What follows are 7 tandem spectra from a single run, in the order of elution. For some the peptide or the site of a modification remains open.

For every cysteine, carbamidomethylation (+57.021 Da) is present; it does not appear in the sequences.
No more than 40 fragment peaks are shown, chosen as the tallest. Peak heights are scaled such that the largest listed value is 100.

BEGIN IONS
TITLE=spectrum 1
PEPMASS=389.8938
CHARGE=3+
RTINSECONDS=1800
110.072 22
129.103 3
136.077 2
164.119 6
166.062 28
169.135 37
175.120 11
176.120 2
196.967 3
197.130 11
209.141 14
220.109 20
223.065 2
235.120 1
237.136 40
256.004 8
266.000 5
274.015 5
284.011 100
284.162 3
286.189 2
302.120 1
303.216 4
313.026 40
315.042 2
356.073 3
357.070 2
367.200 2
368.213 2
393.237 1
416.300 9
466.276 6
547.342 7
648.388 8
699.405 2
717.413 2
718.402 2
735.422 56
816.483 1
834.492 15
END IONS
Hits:
1) VHPVSTMVKGL (0.80)
Marked peaks:
110.072  immonium H
209.141  a2
237.136  b2
284.162  PVS internal
368.213  y7++
466.276  y9++
834.492  y8

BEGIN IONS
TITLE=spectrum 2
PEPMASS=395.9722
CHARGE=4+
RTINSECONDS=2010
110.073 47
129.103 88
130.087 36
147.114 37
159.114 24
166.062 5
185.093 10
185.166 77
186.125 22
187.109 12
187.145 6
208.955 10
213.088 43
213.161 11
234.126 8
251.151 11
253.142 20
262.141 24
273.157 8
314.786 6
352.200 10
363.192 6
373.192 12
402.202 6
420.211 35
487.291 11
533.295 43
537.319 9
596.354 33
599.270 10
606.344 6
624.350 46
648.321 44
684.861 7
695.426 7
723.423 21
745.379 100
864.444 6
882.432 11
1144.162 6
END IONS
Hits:
1) GVSLKTLHPDLGTDK (0.99)
Mods: none | Molecular formula: C69H117N19O23 | Bonds covered: 8 of 14
Marked peaks:
110.073  immonium H
129.103  a2
130.087  y1-NH3
147.114  y1
159.114  VS-CO internal
185.093  PD-CO internal
187.109  VS internal
213.088  PD internal
251.151  LH internal
262.141  y2
352.200  TLH internal
363.192  y3
373.192  y7++
402.202  y4-H2O
420.211  y4
533.295  y5
599.270  PDLGTD internal
648.321  y6
745.379  y7
882.432  y8

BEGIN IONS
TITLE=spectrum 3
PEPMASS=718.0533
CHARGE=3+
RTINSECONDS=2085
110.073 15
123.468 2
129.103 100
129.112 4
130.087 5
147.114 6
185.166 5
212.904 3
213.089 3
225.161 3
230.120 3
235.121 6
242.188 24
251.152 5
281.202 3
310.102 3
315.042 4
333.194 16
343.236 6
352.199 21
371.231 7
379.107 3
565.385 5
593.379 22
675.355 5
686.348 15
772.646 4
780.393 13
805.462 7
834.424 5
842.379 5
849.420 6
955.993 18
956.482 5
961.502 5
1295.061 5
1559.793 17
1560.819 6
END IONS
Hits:
1) LKTLHPDLGTDKDKEQWK (0.90)
Mods: none | Molecular formula: C96H154N26O30 | Bonds covered: 6 of 17
Marked peaks:
110.073  immonium H
129.103  y1-H2O
130.087  y1-NH3
147.114  y1
213.089  PD internal
225.161  b2-NH3
235.121  HP internal
242.188  b2
251.152  LH internal
333.194  y2
343.236  b3
352.199  TLH internal
565.385  a5
593.379  b5
780.393  y13++
805.462  b7
955.993  y16++
1559.793  y13

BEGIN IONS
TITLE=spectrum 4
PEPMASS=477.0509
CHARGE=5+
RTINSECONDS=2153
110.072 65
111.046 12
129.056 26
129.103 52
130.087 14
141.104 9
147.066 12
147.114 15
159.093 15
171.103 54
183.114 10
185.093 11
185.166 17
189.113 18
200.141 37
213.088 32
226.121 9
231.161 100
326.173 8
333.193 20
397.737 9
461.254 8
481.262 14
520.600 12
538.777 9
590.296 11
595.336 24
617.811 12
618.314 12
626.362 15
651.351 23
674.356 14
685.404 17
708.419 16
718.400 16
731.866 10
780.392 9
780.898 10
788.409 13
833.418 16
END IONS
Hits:
1) [+43.0058]-VSLKTLHPDLGTDKDKEQWK (0.90)
Mods: carbamylation on the N-terminus | Molecular formula: C105H169N29O34 | Bonds covered: 12 of 19
Marked peaks:
110.072  immonium H
129.103  y1-H2O
130.087  y1-NH3
147.114  y1
159.093  immonium W
326.173  PDL internal
333.193  y2
461.254  y3
481.262  y7++
520.600  y13+++
538.777  y8++
590.296  y4
617.811  y10++
618.314  y10++ iso1
674.356  y11++
718.400  y5
731.866  y12++
780.392  y13++
780.898  y13++ iso1
833.418  y6

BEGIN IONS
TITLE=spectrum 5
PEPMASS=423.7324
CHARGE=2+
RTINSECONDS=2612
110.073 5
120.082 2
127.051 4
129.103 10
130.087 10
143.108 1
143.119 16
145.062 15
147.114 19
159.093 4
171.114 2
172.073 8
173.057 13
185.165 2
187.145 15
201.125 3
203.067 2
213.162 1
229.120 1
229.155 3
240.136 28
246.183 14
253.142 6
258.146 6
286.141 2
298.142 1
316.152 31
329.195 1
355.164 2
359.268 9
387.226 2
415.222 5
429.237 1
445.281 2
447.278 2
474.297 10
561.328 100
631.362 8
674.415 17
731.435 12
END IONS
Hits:
1) N[+0.9840]GISDLVK (0.99)
Mods: deamidation on N1 | Molecular formula: C36H63N9O14 | Bonds covered: 7 of 7
Marked peaks:
129.103  y1-H2O
130.087  y1-NH3
143.119  GI-CO internal
145.062  a2
147.114  y1
171.114  GI internal
173.057  b2
185.165  LV-CO internal
201.125  IS internal
203.067  SD internal
213.162  LV internal
229.120  DL internal
229.155  y2-NH3
246.183  y2
258.146  a3
286.141  b3
298.142  ISD-H2O internal
316.152  ISD internal
329.195  y6-NH3++
355.164  b4-H2O
359.268  y3
415.222  parent-NH3++
429.237  ISDL internal
474.297  y4
561.328  y5
674.415  y6
731.435  y7

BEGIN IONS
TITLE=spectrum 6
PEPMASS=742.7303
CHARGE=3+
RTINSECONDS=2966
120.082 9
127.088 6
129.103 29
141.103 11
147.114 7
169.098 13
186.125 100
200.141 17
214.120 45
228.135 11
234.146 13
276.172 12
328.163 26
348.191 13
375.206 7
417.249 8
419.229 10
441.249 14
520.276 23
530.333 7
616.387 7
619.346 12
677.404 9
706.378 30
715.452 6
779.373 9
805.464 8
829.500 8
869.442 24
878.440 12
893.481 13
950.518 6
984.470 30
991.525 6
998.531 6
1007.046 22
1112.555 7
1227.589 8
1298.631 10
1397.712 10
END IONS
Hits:
1) FLQ[+0.9840]TPKIVADKDYSVTANSK (0.55)
2) FLQTPKIVADKDYSVTANSK selected as M+1 (0.40)
A deamidated peptide is hard to tell from a heavier isotope of the unmodified one.
Marked peaks (top candidate):
120.082  immonium F
129.103  y1-H2O
147.114  y1
234.146  y2
348.191  y3
419.229  y4
520.276  y5
619.346  y6
706.378  y7
869.442  y8
984.470  y9
1227.589  y11
1298.631  y12
1397.712  y13

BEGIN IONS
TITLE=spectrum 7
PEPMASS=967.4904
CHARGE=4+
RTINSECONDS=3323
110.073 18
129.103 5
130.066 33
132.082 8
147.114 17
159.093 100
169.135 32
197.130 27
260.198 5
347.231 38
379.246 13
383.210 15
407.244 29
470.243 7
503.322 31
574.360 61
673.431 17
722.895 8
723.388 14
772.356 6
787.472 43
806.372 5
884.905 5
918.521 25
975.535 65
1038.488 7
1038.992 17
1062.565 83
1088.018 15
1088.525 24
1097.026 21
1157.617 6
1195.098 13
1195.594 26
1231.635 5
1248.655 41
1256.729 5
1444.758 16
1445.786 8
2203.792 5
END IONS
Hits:
1) [+42.0106]-RLGVHPLSCHGWVLGEHGDSSVPVWSGMNVAGVSLK (0.90)
Mods: acetylation on the N-terminus | Molecular formula: C171H264N50O49S2 | Bonds covered: 12 of 35
Marked peaks:
110.073  immonium H
129.103  y1-H2O
147.114  y1
159.093  immonium W
169.135  VP-CO internal
197.130  VP internal
260.198  y2
347.231  y3
383.210  PVW internal
407.244  LGVH internal
470.243  PVWS internal
503.322  y5
574.360  y6
673.431  y7
722.895  y14++
787.472  y8
918.521  y9
975.535  y10
1062.565  b9
1231.635  y12-NH3
1248.655  y12
1444.758  y14

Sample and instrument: The sample material stems from Homo sapiens. Peptides were fragmented with HCD.